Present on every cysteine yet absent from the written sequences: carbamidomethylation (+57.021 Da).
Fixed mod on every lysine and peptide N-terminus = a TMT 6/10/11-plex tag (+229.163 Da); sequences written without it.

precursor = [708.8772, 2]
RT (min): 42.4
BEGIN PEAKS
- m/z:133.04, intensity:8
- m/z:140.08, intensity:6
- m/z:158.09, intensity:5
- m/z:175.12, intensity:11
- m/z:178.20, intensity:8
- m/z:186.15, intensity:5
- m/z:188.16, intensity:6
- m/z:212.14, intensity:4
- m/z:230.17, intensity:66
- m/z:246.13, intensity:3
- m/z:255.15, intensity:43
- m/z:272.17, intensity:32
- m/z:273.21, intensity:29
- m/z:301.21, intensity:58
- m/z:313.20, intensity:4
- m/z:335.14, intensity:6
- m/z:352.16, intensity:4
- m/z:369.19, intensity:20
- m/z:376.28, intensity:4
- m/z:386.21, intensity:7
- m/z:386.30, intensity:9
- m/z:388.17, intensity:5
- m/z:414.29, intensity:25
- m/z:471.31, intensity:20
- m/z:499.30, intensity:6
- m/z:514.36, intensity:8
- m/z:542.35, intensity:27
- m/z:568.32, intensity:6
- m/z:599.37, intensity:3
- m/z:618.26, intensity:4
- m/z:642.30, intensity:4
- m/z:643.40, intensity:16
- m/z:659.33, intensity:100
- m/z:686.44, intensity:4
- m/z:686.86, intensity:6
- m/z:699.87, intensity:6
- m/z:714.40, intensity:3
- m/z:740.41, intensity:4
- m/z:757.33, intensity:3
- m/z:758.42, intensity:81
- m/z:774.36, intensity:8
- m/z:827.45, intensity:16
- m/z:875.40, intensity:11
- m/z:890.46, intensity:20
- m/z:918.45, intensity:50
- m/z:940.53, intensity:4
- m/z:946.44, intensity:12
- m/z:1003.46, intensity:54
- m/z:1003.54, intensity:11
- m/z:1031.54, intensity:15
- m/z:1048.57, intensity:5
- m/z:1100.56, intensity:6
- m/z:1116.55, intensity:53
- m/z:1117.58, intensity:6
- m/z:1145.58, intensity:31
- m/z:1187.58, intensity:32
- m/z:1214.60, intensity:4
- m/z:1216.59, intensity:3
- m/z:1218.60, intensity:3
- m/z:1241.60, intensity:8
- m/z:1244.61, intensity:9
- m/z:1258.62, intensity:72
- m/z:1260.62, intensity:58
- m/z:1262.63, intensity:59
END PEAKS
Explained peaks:
y5: 659.33
b6: 758.42
tag ion: 230.17
b1: 301.21
y9: 1003.46
y10: 1116.55
b7: 918.45
y2-NH3: 255.15
y2: 272.17
b9: 1145.58
a1: 273.21
b4: 542.35
b2: 414.29
b3: 471.31
y3-NH3: 369.19
a7: 890.46
b5: 643.40
b8: 1031.54
y8: 946.44
y1: 175.12
y7: 875.40
a8: 1003.54
a2: 386.30
y6: 774.36
immonium C(cam): 133.04
a4: 514.36
y3: 386.21
y4: 499.30
a9: 1117.58
parent-H2O++: 699.87
internal CLN: 388.17
y1-NH3: 158.09
y5-NH3: 642.30
b6-H2O: 740.41
y6-NH3: 757.33
Best hit: ALGATDCLNPR [99%]
Modified residues: only the fixed ones; Monoisotopic mass: 1415.7394 Da; Error: +0.3 ppm; Explained intensity: 71%; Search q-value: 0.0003; Protein: All-trans-retinol dehydrogenase [NAD(+)] ADH4 (Adh4, Q9QYY9); Residues: 239-249; Neutral mass: 1415.740 Da; Order not shown by the fragments: none

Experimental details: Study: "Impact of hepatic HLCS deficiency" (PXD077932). Organism of origin: Mus musculus. Experimental condition: run type: fraction series; material: liver; genotype: Hlcs floxed; time: 24 h fasted; tmt mix: eGFP-injected control and iCre-injected Hlcs liver knockout; fraction: 14. The proteins underwent trypsin digestion. Acquired on Orbitrap Fusion Lumos with HCD.